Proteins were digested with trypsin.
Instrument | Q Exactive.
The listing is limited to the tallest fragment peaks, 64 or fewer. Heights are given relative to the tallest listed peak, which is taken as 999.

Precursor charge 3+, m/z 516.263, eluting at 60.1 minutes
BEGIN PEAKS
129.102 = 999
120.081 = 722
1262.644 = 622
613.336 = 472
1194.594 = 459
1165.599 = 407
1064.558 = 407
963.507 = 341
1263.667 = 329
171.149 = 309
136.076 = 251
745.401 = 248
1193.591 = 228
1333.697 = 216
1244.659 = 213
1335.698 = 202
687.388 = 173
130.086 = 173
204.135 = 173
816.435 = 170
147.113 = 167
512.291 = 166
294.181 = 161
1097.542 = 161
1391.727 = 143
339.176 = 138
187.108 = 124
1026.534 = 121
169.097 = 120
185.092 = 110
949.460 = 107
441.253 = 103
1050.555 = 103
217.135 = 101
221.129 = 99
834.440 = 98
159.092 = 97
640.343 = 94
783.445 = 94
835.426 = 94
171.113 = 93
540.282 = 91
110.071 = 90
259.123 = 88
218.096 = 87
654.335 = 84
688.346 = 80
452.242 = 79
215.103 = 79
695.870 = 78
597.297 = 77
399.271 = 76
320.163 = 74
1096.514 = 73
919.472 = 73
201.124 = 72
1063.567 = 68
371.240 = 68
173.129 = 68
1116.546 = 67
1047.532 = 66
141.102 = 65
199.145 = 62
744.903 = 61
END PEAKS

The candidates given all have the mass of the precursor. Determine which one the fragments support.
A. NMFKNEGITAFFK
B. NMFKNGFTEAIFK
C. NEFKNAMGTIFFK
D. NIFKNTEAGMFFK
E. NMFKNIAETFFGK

Best fit: A

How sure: confident, 99%
Peak identities: 129.102 [y(1)-H2O], 120.081 [immonium F], 613.336 [y(5)], 130.086 [y(1)-NH3], 147.113 [y(1)], 512.291 [y(4)], 294.181 [y(2)], 1026.534 [y(9)], 441.253 [y(3)], 221.129 [y(3)^2+], 783.445 [y(7)], 218.096 [a(2)], 320.163 [internal-TAF]